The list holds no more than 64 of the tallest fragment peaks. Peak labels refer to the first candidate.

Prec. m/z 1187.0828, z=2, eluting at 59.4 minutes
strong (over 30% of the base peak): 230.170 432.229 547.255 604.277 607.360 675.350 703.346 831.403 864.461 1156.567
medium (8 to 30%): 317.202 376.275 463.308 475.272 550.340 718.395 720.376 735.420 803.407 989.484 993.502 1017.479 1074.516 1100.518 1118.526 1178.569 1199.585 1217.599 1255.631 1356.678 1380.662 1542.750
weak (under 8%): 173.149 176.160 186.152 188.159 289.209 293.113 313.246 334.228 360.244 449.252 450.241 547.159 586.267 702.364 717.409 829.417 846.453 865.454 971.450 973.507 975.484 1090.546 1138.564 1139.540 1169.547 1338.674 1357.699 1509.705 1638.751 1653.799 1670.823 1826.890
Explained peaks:
  230.170 whole tag
  289.209 a1
  293.113 internal YE
  317.202 b1
  376.275 y1
  432.229 b2
  463.308 y2
  547.255 b3
  550.340 y3
  586.267 b4-18
  604.277 b4
  607.360 y4
  675.350 a5
  703.346 b5
  717.409 y5-18
  718.395 y5-17
  735.420 y5
  803.407 a6
  831.403 b6
  846.453 y6-18
  864.461 y6
  975.484 y7-18
  989.484 a7
  993.502 y7
  1017.479 b7
  1100.518 b8-18
  1118.526 b8
  1138.564 y8-18
  1139.540 y8-17
  1156.567 y8
  1178.569 precursor-17^2
  1199.585 b9-18
  1217.599 b9
  1255.631 y9
  1338.674 y10-18
  1356.678 y10
  1380.662 b10
  1509.705 b11
  1542.750 y11
  1638.751 b12
  1653.799 y12-17
  1670.823 y12
Proposed sequence: (+229.16)-SDDGVQWTVYEEQGSSK(+229.16)
Probability correct: 99%
Alternatives: -
PTMs: a TMT 6/10/11-plex tag on the N-terminus and a TMT 6/10/11-plex tag on K17
Calculated monoisotopic mass: 2372.1538 Da
Precursor mass error: -1.2 ppm
Matched intensity: 90%
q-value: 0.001
Protein's organism: Mus musculus
Measured neutral mass: 2372.151 Da
Order taken from the database: none

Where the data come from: The study covers Homo sapiens and Mus musculus. Digest: trypsin. The experiment used HCD for fragmentation.